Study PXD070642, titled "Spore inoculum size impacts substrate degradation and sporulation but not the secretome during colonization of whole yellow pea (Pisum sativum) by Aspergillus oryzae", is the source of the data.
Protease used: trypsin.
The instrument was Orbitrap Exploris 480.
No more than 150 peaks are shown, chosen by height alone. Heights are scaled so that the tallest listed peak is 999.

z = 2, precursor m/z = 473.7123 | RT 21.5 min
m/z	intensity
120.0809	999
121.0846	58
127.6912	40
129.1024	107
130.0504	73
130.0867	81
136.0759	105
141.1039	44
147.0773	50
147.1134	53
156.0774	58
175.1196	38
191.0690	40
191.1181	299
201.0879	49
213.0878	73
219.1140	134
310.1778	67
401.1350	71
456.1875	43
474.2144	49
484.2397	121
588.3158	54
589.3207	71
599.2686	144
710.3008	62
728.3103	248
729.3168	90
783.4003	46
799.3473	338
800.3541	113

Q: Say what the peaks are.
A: [(147.1134, "y1+"), (310.1778, "y2+"), (484.2397, "y4+"), (599.2686, "y5+"), (728.3103, "y6+"), (799.3473, "y7+"), (219.1140, "b2+"), (129.1024, "y1-H2O+"), (130.0867, "y1-NH3+"), (710.3008, "y6-H2O+"), (191.1181, "a2+"), (201.0879, "internal-AE"), (120.0809, "imm F"), (136.0759, "imm Y"), (121.0846, "imm F M+1"), (729.3168, "y6+ M+1"), (800.3541, "y7+ M+1")]

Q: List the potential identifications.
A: FAEDSSYK [99%]

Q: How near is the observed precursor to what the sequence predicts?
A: m/z (calc) = 473.7113; error = +2.2 ppm.

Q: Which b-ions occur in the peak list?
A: b2.

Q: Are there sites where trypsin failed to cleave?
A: Zero.

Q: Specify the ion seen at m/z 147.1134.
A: The signal at m/z 147.1134 is annotated y1+: the last residue (K), charge 1+.